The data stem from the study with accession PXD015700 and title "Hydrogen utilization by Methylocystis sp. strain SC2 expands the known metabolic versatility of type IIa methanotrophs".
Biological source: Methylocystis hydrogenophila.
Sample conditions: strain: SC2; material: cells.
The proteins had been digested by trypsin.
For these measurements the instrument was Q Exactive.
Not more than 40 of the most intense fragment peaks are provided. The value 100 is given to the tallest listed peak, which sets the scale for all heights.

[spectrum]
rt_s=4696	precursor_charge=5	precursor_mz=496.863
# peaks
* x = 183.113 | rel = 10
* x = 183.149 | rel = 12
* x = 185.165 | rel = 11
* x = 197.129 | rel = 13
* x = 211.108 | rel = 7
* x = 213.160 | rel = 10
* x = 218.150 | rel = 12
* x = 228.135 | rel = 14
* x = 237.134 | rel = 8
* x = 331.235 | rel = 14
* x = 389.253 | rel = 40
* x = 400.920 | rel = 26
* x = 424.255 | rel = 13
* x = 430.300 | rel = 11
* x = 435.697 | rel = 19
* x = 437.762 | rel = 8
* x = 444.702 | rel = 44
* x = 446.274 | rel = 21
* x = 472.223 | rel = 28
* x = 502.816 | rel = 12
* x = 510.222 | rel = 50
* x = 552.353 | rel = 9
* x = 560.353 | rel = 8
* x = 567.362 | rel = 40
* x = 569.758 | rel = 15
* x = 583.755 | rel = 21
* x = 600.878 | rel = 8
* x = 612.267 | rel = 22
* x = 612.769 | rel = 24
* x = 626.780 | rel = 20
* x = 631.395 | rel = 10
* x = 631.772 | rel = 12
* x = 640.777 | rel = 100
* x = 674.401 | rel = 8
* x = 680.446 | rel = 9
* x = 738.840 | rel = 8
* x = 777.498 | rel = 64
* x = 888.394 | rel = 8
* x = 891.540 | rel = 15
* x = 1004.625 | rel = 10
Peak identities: y2 (218.150); y3 (331.235); y4 (430.300); y5 (567.362); y6 (680.446); y7 (777.498); y7²⁺ (389.253); y8 (891.540); y8²⁺ (446.274); y9 (1004.625); y9²⁺ (502.816); y10²⁺ (552.353); y11²⁺ (600.878); y11³⁺ (400.920); b9 (888.394); b9²⁺ (444.702); b10²⁺ (510.222); b11²⁺ (583.755); b12²⁺ (612.267); b13²⁺ (640.777); b15²⁺ (738.840); y8-NH3²⁺ (437.762); b9-H2O²⁺ (435.697); b13-H2O²⁺ (631.772); internal VL-CO (185.165); internal PV (197.129); internal VL (213.160); internal LN (228.135); internal HV (237.134); internal PVLN (424.255); internal PIHVL (560.353); internal PIHVLA (631.395); b12²⁺ 13C (612.769)
Best candidate: GPSHDLHSGMFGGPVLNPIHVLAK - 0.99
Modified residues: none
Chemical formula: C112H174N32O30S
Theoretical neutral mass: 2479.2794 Da
Intensity explained: 87%
Bond coverage: 14 of 23